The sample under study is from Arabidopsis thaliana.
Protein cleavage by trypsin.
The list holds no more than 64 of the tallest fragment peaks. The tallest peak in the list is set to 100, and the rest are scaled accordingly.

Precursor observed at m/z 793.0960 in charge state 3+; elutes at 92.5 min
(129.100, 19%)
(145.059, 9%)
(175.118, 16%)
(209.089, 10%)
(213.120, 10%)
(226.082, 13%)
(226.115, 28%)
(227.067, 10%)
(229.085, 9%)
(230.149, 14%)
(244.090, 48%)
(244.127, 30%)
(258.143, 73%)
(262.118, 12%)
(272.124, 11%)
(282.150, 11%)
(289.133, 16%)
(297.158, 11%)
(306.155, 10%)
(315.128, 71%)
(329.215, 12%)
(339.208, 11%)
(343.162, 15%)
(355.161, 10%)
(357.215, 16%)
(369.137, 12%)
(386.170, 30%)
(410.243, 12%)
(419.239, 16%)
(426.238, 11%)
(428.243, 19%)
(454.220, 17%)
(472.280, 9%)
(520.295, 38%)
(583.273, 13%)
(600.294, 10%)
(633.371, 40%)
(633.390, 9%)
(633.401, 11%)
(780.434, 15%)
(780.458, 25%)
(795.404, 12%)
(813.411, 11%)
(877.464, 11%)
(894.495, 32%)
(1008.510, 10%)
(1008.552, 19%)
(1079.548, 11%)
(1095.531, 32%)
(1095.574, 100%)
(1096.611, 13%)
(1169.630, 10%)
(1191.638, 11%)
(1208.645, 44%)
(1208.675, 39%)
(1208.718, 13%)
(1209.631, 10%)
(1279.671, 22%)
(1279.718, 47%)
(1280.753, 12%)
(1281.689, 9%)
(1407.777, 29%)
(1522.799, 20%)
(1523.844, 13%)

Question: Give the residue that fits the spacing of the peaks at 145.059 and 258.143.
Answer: Measured gap 113.084 versus residue mass 113.084: a match to leucine or isoleucine (L/I).

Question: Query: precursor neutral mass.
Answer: A neutral mass of 2376.266 Da follows from (m/z − 1.00728) × 3.

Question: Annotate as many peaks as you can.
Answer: y1 = 175.12, y2 = 306.16, y3 = 419.24, y4 = 520.30, y5 = 633.37, y6 = 780.43, y7 = 894.50, y8 = 1008.51, y9 = 1095.57, y10 = 1208.65, y11 = 1279.67, y12 = 1407.78, y13 = 1522.80, b2 = 145.06, b3 = 258.14, b4 = 357.22, b6 = 600.29, b12 = 1169.63, y2-NH3 = 289.13, y7-NH3 = 877.46, y10-NH3 = 1191.64, b4-H2O = 339.21, b5-NH3 = 454.22, b6-NH3 = 583.27, a3 = 230.15, a4 = 329.22, int. NE-H2O = 226.08, int. NE = 244.09, int. DK = 244.13, int. NF = 262.12, int. EAA = 272.12, int. NEA = 315.13, int. VNE = 343.16

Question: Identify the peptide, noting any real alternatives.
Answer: SGLVNEAAIDKAISNNFLTLMR
Estimated confidence: 99%
Competing matches: none